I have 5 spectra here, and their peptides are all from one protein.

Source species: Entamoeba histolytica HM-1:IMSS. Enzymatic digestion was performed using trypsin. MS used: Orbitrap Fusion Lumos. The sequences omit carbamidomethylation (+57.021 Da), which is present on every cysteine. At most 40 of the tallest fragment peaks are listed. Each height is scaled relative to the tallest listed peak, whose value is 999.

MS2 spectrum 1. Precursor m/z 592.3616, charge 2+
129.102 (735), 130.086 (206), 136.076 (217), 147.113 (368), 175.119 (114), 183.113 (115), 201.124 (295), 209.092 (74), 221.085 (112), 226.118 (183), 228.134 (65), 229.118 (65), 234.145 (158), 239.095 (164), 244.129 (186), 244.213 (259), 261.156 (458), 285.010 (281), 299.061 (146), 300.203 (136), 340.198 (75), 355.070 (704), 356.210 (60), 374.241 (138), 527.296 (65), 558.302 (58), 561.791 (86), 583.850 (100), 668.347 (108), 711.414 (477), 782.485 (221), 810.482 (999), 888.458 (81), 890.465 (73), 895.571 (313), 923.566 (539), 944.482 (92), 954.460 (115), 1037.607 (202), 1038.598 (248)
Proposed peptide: IRQELAVINK - near certain, 99%
Interpreted peaks:
129.102 735 y_1-H2O
130.086 206 y_1-NH3
136.076 217 n/a
147.113 368 y_1
175.119 114 n/a
183.113 115 n/a
201.124 295 n/a
209.092 74 n/a
221.085 112 n/a
226.118 183 n/a
228.134 65 int(IN)
229.118 65 n/a
234.145 158 n/a
239.095 164 n/a
244.129 186 y_2-NH3
244.213 259 n/a
261.156 458 y_2
285.010 281 n/a
299.061 146 n/a
300.203 136 n/a
340.198 75 n/a
355.070 704 n/a
356.210 60 b_6^2+
374.241 138 y_3
527.296 65 b_4
558.302 58 n/a
561.791 86 n/a
583.850 100 precursor-NH3^2+
668.347 108 n/a
711.414 477 b_6
782.485 221 a_7
810.482 999 b_7
888.458 81 n/a
890.465 73 n/a
895.571 313 a_8
923.566 539 b_8
944.482 92 n/a
954.460 115 n/a
1037.607 202 b_9
1038.598 248 n/a

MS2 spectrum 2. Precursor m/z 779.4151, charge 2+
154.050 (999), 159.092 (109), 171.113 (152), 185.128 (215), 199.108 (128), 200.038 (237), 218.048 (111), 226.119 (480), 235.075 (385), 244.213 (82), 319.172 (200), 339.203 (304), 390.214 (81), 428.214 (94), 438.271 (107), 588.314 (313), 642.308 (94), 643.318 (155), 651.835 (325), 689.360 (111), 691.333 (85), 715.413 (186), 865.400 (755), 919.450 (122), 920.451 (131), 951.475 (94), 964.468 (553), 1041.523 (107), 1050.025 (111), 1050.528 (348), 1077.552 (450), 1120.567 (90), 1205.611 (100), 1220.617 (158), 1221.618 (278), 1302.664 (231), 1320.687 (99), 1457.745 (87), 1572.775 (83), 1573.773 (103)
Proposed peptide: LAAPQLVSSSIGDGSR - near certain, 99%
Interpreted peaks:
154.050 999 n/a
159.092 109 n/a
171.113 152 n/a
185.128 215 b_2
199.108 128 n/a
200.038 237 n/a
218.048 111 n/a
226.119 480 n/a
235.075 385 n/a
244.213 82 n/a
319.172 200 y_3
339.203 304 int(PQL)
390.214 81 n/a
428.214 94 n/a
438.271 107 int(PQLV)
588.314 313 n/a
642.308 94 n/a
643.318 155 y_13-NH3^2+
651.835 325 y_13^2+
689.360 111 n/a
691.333 85 y_7
715.413 186 n/a
865.400 755 y_9
919.450 122 n/a
920.451 131 n/a
951.475 94 n/a
964.468 553 y_10
1041.523 107 n/a
1050.025 111 n/a
1050.528 348 n/a
1077.552 450 y_11
1120.567 90 n/a
1205.611 100 y_12
1220.617 158 n/a
1221.618 278 n/a
1302.664 231 y_13
1320.687 99 n/a
1457.745 87 n/a
1572.775 83 n/a
1573.773 103 n/a
Apparently also in the isolation window: SM[Oxidation]PTSAAVDHVTSITETPTGWK/3 at m/z 778.04, with b_2 235.08 | y_3 390.21 | y_5 588.31 | y_6 689.36 | y_8 919.45 | y_11 1220.62

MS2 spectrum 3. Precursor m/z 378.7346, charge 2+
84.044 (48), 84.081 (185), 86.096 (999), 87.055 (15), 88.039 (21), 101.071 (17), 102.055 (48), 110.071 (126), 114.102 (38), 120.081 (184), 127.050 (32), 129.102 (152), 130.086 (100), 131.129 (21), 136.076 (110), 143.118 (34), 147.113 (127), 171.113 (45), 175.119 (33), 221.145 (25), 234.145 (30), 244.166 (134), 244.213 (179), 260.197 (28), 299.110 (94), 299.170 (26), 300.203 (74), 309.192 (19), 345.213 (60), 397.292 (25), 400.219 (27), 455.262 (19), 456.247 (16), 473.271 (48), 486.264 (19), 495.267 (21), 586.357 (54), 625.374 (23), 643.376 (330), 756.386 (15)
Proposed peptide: LGIQTPK - near certain, 99%
Interpreted peaks:
84.044 48 Imm-Q-NH3
84.081 185 Imm-K-NH3
86.096 999 Imm-L/I
87.055 15 n/a
88.039 21 n/a
101.071 17 Imm-Q
102.055 48 n/a
110.071 126 n/a
114.102 38 n/a
120.081 184 n/a
127.050 32 n/a
129.102 152 y_1-H2O
130.086 100 y_1-NH3
131.129 21 n/a
136.076 110 n/a
143.118 34 a_2
147.113 127 y_1
171.113 45 b_2
175.119 33 n/a
221.145 25 n/a
234.145 30 n/a
244.166 134 y_2
244.213 179 n/a
260.197 28 n/a
299.110 94 n/a
299.170 26 int(GIQ)
300.203 74 n/a
309.192 19 n/a
345.213 60 y_3
397.292 25 n/a
400.219 27 int(GIQT)
455.262 19 y_4-H2O
456.247 16 y_4-NH3
473.271 48 y_4
486.264 19 n/a
495.267 21 n/a
586.357 54 y_5
625.374 23 n/a
643.376 330 y_6
756.386 15 n/a

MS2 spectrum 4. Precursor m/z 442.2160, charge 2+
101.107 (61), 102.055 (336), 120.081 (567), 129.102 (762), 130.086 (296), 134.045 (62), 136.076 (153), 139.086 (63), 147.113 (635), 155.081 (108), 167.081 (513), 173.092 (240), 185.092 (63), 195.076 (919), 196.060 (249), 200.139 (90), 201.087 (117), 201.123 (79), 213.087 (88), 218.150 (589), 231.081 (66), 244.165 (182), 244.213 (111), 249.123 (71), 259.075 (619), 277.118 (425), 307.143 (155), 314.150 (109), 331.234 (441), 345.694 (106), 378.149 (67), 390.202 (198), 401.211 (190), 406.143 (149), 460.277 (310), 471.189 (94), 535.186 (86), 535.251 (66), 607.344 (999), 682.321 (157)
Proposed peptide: EM[Oxidation]FELAK - near certain, 99%
Interpreted peaks:
101.107 61 Imm-K
102.055 336 a_1
120.081 567 Imm-F
129.102 762 y_1-H2O
130.086 296 y_1-NH3
134.045 62 n/a
136.076 153 n/a
139.086 63 n/a
147.113 635 y_1
155.081 108 n/a
167.081 513 n/a
173.092 240 n/a
185.092 63 n/a
195.076 919 n/a
196.060 249 n/a
200.139 90 y_2-H2O
201.087 117 n/a
201.123 79 y_2-NH3
213.087 88 b_2-CH4SO
218.150 589 y_2
231.081 66 n/a
244.165 182 n/a
244.213 111 n/a
249.123 71 int(FE-CO)
259.075 619 b_2-H2O
277.118 425 int(FE)
307.143 155 n/a
314.150 109 n/a
331.234 441 y_3
345.694 106 n/a
378.149 67 n/a
390.202 198 int(FEL)
401.211 190 n/a
406.143 149 b_3-H2O
460.277 310 y_4
471.189 94 n/a
535.186 86 b_4-H2O
535.251 66 n/a
607.344 999 y_5
682.321 157 n/a

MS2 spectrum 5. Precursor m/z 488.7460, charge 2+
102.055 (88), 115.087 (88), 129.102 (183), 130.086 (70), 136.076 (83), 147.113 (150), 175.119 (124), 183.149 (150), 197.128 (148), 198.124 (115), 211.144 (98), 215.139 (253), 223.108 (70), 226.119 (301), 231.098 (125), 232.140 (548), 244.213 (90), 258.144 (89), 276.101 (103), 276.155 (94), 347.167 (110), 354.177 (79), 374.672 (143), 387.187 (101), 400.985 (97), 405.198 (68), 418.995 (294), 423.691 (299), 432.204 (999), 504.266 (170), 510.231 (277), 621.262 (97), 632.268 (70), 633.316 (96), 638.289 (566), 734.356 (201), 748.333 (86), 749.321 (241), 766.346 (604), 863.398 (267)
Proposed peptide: LPQQYDGR - near certain, 99%
Interpreted peaks:
102.055 88 n/a
115.087 88 n/a
129.102 183 n/a
130.086 70 n/a
136.076 83 Imm-Y
147.113 150 n/a
175.119 124 y_1
183.149 150 a_2
197.128 148 n/a
198.124 115 int(PQ-CO)
211.144 98 b_2
215.139 253 n/a
223.108 70 n/a
226.119 301 int(PQ)
231.098 125 n/a
232.140 548 y_2
244.213 90 n/a
258.144 89 n/a
276.101 103 n/a
276.155 94 n/a
347.167 110 y_3
354.177 79 int(PQQ)
374.672 143 y_6-H2O^2+
387.187 101 n/a
400.985 97 n/a
405.198 68 n/a
418.995 294 n/a
423.691 299 y_7-NH3^2+
432.204 999 y_7^2+
504.266 170 n/a
510.231 277 y_4
621.262 97 y_5-NH3
632.268 70 int(PQQYD)
633.316 96 n/a
638.289 566 y_5
734.356 201 n/a
748.333 86 y_6-H2O
749.321 241 y_6-NH3
766.346 604 y_6
863.398 267 y_7

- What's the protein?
  26S protease regulatory subunit, putative (EHI_053020, C4M3C0).

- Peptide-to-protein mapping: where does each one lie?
  IRQELAVINK (46-55), LPQQYDGR (147-154), LGIQTPK (198-204), LAAPQLVSSSIGDGSR (234-249), EMFELAK (253-259).

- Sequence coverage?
  A total of 48 of 422 residues (11%).